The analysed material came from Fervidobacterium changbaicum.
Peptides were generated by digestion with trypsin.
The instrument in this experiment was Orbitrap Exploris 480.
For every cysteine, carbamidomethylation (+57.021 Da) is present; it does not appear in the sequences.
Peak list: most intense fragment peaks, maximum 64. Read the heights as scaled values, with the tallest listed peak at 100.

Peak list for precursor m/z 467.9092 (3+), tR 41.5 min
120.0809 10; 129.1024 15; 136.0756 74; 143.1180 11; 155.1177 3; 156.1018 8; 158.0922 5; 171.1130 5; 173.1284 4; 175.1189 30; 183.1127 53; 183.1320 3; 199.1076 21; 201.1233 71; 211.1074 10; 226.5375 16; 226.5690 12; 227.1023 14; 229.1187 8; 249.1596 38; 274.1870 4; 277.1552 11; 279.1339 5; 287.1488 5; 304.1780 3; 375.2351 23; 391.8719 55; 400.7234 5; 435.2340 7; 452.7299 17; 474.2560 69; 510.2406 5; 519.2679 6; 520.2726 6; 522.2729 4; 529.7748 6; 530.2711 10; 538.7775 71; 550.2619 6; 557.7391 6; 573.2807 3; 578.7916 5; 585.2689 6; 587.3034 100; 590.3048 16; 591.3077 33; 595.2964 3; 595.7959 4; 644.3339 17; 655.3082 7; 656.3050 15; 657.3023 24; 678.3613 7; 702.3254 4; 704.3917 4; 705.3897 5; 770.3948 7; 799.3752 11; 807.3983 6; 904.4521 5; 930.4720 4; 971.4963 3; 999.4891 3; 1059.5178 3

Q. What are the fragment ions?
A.
| m/z | ion |
|---|---|
| 175.12 | y1 |
| 274.19 | y2 |
| 375.24 | y3 |
| 644.33 | y6 |
| 400.72 | y7^2 |
| 474.26 | y8^2 |
| 538.78 | y9^2 |
| 587.30 | y10^2 |
| 391.87 | y10^3 |
| 229.12 | b2 |
| 158.09 | y1-NH3 |
| 930.47 | y8-NH3 |
| 1059.52 | y9-NH3 |
| 529.77 | y9-H2O^2 |
| 578.79 | y10-NH3^2 |
| 211.11 | b2-H2O |
| 201.12 | a2 |
| 199.11 | internal PE-CO |
| 227.10 | internal PE |
| 304.18 | internal FR |
| 530.27 | internal PEFR |
| 120.08 | F immonium |

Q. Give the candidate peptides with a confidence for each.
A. EVPEFRPGDTVR
Conf.: secure, 99%